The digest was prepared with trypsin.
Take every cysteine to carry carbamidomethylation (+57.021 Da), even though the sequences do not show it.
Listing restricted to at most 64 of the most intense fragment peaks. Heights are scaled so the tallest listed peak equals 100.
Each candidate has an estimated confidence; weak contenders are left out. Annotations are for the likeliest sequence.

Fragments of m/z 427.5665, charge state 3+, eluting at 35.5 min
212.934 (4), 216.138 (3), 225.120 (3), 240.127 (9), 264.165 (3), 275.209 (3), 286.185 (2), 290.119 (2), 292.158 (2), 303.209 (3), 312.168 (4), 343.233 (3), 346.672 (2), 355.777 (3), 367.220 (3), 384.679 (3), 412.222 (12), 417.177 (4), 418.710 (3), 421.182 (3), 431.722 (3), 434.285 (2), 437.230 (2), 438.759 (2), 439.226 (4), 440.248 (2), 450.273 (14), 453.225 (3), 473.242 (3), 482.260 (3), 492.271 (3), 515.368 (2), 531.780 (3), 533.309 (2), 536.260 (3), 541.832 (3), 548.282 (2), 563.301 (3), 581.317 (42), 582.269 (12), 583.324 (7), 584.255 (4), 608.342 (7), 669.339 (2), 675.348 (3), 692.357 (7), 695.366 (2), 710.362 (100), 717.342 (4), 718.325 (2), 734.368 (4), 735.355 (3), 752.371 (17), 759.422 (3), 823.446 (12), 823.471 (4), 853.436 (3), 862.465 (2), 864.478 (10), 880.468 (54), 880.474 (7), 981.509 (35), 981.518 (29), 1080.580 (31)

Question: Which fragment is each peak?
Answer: y2 +RK at 303.209, y3 +F at 450.273, y4 +M at 581.317, y5 +E at 710.362, y6 +I at 823.446, y6^2 at 412.222, y7 +G at 880.468, y8 +T at 981.518, y9 +V at 1080.580, y2-NH3 at 286.185, y5-H2O at 692.357, y7-H2O at 862.465, y8-H2O^2 at 482.260, y9-H2O^2 at 531.780, b5-H2O at 440.248

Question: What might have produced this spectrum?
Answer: TVVTGIEMFRK
Chance of being right: 0.99

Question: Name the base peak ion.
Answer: Ion: y5. m/z: 710.362. Corresponds to the last 5 residues (EMFRK), charge 1+.

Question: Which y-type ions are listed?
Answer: y2, y3, y4, y5, y6, y7, y8 and y9.

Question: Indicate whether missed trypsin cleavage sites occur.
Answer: n = 1; after R10.